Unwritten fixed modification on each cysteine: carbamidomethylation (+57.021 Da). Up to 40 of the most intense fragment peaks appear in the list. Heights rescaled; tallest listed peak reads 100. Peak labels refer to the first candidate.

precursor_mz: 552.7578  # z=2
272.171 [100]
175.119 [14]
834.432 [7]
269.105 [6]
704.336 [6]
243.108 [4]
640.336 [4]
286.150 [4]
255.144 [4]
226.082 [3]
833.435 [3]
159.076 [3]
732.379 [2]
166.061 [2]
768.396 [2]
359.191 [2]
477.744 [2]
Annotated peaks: 159.08 b2; 175.12 y1; 243.11 internal NQ; 255.14 y2-NH3; 272.17 y2; 704.34 y6; 768.40 y7-CH4SO
Candidate: ASNQGM(+15.99)IDPR
Assignment confidence: 0.90
Bond coverage: 4 of 9
Neutral mass: 1103.501 Da

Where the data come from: Source species: Salmo salar. Sample conditions: material: blood plasma. Digestion: trypsin. Instrument = Q Exactive.